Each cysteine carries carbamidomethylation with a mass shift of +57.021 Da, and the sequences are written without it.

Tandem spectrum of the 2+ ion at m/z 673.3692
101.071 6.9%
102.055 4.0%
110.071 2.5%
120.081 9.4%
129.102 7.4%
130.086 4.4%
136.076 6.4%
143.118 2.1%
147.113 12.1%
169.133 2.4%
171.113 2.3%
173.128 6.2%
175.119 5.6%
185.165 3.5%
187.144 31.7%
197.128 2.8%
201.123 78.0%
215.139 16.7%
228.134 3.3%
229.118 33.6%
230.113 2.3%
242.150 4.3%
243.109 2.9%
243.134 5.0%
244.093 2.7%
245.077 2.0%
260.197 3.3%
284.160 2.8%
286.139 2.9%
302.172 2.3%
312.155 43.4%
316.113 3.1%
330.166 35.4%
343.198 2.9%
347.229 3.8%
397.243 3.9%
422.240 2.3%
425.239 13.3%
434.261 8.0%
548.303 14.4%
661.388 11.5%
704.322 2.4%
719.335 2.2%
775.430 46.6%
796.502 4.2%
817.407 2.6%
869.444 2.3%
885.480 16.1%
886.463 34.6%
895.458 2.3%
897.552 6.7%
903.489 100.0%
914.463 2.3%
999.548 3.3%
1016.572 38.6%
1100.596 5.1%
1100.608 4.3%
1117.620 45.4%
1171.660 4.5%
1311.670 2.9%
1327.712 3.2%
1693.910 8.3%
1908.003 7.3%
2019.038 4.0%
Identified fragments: 147.113 (y1+ +K); 260.197 (y2+ +I); 347.229 (y3+ +S); 434.261 (y4+ +S); 548.303 (y5+ +N); 661.388 (y6+ +L); 775.430 (y7+ +N); 903.489 (y8+ +Q); 1016.572 (y9+ +I); 1117.620 (y10+ +T); 229.118 (b2+ +DI); 330.166 (b3+ +T); 129.102 (y1-H2O+); 130.086 (y1-NH3+); 885.480 (y8-H2O+); 886.463 (y8-NH3+); 999.548 (y9-NH3+); 1100.596 (y10-NH3+); 312.155 (b3-H2O+); 425.239 (b4-H2O+); 895.458 (b8-NH3+); 201.123 (a2+); 302.172 (a3+); 187.144 (int(IT-CO)); 197.128 (int(IT-H2O)); 215.139 (int(IT)); 228.134 (int(NL)); 242.150 (int(IQ)); 243.109 (int(QN)); 343.198 (int(TIQ)); 101.071 (Imm-Q)
Rank 1: DITIQNLNSSIK
Chance of being right: 0.99
Modified residues: none | Elemental formula: C57H100N16O21 | Error: -0.8 ppm | Intensity explained: 83% | From protein: WPP domain-interacting tail-anchored protein 2-like (LOC107801523, A0A1S4AUJ2) | Residues: 316-327 | Observed mass: 1344.724 Da | Stretches of unproven order: D1-I2

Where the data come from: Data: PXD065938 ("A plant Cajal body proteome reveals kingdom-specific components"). Sampled organism(s): Nicotiana benthamiana. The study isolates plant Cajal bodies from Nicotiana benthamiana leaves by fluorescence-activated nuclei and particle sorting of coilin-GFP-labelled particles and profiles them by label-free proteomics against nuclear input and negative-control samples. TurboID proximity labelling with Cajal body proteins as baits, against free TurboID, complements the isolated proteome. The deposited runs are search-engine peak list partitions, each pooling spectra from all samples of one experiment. Experimental condition: material: leaf nuclear fractions and isolated Cajal bodies; extract: fluorescence-activated sorted nuclei and particles, crosslink reversed; method: label-free, Orbitrap Exploris 480, top20 HCD; pooled peak list. enzyme=trypsin. Multiply charged fragments may be listed at their singly charged m/z, since the data were charge-deconvoluted.